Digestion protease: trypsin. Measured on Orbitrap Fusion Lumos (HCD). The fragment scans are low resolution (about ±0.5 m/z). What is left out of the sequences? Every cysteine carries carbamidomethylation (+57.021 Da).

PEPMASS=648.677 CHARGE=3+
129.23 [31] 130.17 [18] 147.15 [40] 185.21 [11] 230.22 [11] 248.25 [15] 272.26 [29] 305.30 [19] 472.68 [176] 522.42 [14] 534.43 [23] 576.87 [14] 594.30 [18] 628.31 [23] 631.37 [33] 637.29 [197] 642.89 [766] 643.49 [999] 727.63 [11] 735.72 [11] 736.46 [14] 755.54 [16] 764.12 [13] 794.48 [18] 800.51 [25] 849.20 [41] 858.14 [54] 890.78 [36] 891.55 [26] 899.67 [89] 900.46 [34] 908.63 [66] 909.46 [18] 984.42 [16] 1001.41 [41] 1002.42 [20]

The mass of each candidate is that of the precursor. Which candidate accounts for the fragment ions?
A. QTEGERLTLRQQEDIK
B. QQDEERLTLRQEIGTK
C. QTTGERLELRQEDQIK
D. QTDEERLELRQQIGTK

Answer: D
Matched b and y ions stand at 6 for A, 8 for B, 6 for C and 13 for D.

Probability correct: 99%
What each peak is:
129.23 y1-H2O
147.15 y1
472.68 y8++
642.89 precursor-H2O+++
800.51 y13++
858.14 y14++
899.67 b15++ or y15-H2O++
908.63 y15++
1001.41 b8
1002.42 b8 13C